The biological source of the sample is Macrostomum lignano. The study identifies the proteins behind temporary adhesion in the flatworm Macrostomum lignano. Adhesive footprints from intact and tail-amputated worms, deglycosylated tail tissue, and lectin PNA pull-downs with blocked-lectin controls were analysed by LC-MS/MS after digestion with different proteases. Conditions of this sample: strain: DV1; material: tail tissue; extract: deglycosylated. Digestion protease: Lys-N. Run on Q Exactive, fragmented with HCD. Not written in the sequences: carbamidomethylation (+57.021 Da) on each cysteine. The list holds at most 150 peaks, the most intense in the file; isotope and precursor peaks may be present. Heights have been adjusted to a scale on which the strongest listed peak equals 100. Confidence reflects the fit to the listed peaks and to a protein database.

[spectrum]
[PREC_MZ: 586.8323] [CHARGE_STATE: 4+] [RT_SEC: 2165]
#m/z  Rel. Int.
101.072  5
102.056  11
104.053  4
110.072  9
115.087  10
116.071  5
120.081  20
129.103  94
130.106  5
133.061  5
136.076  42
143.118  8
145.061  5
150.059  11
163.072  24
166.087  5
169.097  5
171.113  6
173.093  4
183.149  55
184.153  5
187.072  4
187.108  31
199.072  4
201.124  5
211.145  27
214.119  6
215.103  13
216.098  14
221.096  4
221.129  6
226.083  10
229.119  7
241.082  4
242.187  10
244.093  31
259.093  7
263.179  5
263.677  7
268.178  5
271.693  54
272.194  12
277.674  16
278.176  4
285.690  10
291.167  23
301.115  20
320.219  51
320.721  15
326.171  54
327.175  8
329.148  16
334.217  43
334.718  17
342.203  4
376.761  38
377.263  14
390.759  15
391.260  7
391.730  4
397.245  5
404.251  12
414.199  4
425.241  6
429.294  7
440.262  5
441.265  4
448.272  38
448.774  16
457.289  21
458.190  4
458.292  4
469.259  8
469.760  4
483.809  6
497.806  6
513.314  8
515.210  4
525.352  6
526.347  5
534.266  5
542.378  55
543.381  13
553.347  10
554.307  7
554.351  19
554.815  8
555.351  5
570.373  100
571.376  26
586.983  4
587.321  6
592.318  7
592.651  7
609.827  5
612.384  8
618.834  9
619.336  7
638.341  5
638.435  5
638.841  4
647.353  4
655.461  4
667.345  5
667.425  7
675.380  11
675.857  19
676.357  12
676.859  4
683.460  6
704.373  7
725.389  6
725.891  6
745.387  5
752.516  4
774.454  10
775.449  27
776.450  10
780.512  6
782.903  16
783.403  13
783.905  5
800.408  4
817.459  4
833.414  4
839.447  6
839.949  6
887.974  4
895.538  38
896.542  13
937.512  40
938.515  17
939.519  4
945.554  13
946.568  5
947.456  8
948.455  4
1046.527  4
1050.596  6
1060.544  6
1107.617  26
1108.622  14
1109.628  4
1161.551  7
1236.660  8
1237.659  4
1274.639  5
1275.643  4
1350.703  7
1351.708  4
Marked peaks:
163.072  y2+ +SG
291.167  y3+ +K
404.251  y4+ +I
675.380  y6+ +RD
774.454  y7+ +V
937.512  y8+ +Y
469.259  y8++
1050.596  y9+ +I
1107.617  y10+ +G
554.307  y10++
1236.660  y11+ +E
618.834  y11++
1350.703  y12+ +N
675.857  y12++
725.389  y13++ +V
782.903  y14++ +D
839.447  y15++ +L
887.974  y16++ +P
592.318  y16+++
457.289  b4+
570.373  b5+ +I
285.690  b5++
667.425  b6+ +P
334.217  b6++
780.512  b7+ +L
390.759  b7++
895.538  b8+ +D
448.272  b8++
497.806  b9++ +V
145.061  y2-H2O+
609.827  y11-H2O++
667.345  y12-NH3++
268.178  b2-NH3+
440.262  b4-NH3+
553.347  b5-NH3+
429.294  a4+
542.378  a5+
752.516  a7+
301.115  internal-NEG
326.171  internal-PLD
329.148  internal-DVN
414.199  internal-NEGI
425.241  internal-PLDV
458.190  internal-DVNE
513.314  internal-RDIK
534.266  internal-YVRD
102.056  Imm-E
136.076  Imm-Y
327.175  internal-PLD isotope
334.718  b6++ isotope
391.260  b7++ isotope
448.774  b8++ isotope
458.292  b4+ isotope
469.760  y8++ isotope
543.381  a5+ isotope
571.376  b5+ isotope
592.651  y16+++ isotope
619.336  y11++ isotope
676.357  y12++ isotope
676.859  y12++ 2nd isotope
725.891  y13++ isotope
783.403  y14++ isotope
783.905  y14++ 2nd isotope
839.949  y15++ isotope
896.542  b8+ isotope
938.515  y8+ isotope
939.519  y8+ 2nd isotope
1108.622  y10+ isotope
1109.628  y10+ 2nd isotope
1237.659  y11+ isotope
1351.708  y12+ isotope
Sequence: KRTAIPLDVNEGIYVRDIKSG
Probability correct: 0.99
Neutral mass: 2343.300 Da
Stretches of unproven order: K1-A4, R16-D17, S20-G21